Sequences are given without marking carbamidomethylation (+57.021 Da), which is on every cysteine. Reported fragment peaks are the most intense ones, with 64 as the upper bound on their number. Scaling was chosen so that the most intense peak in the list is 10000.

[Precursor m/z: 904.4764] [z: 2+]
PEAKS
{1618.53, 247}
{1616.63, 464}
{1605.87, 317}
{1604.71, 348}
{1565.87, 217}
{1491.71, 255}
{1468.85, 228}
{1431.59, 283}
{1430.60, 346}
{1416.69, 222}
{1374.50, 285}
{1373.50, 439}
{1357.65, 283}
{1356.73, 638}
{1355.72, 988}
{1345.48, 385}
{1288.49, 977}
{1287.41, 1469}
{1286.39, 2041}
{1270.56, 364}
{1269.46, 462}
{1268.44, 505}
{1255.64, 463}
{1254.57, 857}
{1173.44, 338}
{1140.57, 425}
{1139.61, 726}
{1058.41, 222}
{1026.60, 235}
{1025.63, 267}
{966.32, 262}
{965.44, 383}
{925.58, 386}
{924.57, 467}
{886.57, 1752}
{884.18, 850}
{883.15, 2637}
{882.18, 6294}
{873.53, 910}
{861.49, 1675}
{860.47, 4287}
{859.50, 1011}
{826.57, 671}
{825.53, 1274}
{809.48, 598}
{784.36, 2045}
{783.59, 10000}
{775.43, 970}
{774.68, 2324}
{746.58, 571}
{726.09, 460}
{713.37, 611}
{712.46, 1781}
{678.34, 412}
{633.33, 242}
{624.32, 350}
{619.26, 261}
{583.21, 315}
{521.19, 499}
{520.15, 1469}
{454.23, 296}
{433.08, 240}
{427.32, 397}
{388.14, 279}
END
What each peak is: b7 or y14^2+ = 783.59; y14-H2O^2+ = 774.68; y6 = 712.46; y7 = 825.53; y12 = 1355.72; y11 = 1254.57; y10 = 1139.61; y7 13C = 826.57; y12 13C = 1356.73; y6 13C = 713.37; y8 = 924.57; y11 13C = 1255.64; y10 13C = 1140.57; y12^2+ = 678.34; b9-H2O = 965.44; b14 = 1604.71; b14 13C = 1605.87; y5 = 583.21; y4 = 454.23; y9 = 1025.63; b9-H2O 13C = 966.32; b13 = 1491.71; y13 = 1468.85; y14 = 1565.87
Assignment: (fo)-TIPLTDNTVIEEHLGK - 85%
Backbone bonds with an ion: 13 of 15 | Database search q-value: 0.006 | Source protein: Ribosomal protein uL30-like (RPL7L1, Q6DKI1)

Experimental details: Species listed for the study: Homo sapiens and Mus musculus. Digestion: trypsin. MS2 resolution: low (0.5 m/z tolerance).